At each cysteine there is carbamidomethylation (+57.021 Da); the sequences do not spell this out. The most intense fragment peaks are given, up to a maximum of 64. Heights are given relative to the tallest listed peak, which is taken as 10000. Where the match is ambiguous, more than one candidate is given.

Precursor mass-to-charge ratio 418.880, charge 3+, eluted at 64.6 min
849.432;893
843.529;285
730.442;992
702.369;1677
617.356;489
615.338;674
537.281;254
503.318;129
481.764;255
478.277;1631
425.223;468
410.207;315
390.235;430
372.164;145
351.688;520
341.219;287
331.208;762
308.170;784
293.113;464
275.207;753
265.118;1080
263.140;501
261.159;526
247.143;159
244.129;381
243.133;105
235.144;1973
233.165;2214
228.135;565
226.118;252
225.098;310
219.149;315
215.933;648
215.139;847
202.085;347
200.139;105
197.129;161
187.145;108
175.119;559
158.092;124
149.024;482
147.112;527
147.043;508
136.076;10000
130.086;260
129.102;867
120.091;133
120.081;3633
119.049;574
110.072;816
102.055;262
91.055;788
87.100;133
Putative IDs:
* YELFSHFGVR | confident, 99%
Mods: none | Calculated monoisotopic mass: 1253.6193 Da | Intensity explained: 68% | Cleavages seen: 7 of 9 | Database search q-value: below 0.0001 | Protein: DNA translocase FtsK (ftsK, Q8DSX7) | Position in protein: 541-550 | Precursor neutral mass: 1253.618 Da
Fragment matches:
102.055  imm. E
110.072  imm. H
120.081  imm. F
136.076  imm. Y
158.092  y1-NH3
175.119  y1
215.139  int(EL-CO)
225.098  int(SH)
233.165  int(LF-CO)
243.133  int(EL)
261.159  int(LF)
265.118  a2
293.113  b2
308.170  y5²⁺
331.208  y3
351.688  y6²⁺
372.164  int(FSH)
425.223  y7²⁺
478.277  y4
481.764  y8²⁺
537.281  y9-H2O²⁺
615.338  y5
702.369  y6
849.432  y7
Probable second peptide in the scan: YVFILNIDKK/3 at m/z 418.25, with y1 147.112, b2 263.140, y2 275.207, y3 390.235, b3 410.207, y4 503.318, y6 730.442, y7 843.529

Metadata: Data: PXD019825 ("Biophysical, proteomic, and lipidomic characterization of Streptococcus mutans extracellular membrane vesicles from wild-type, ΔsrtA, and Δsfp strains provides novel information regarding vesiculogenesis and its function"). This sample is of Streptococcus mutans serotype C origin. Experimental condition: material: cytoplasmic membrane; medium: Terleckyj defined medium; genotype: srtA deletion. Digestion was done with trypsin. Which instrument? Q Exactive HF.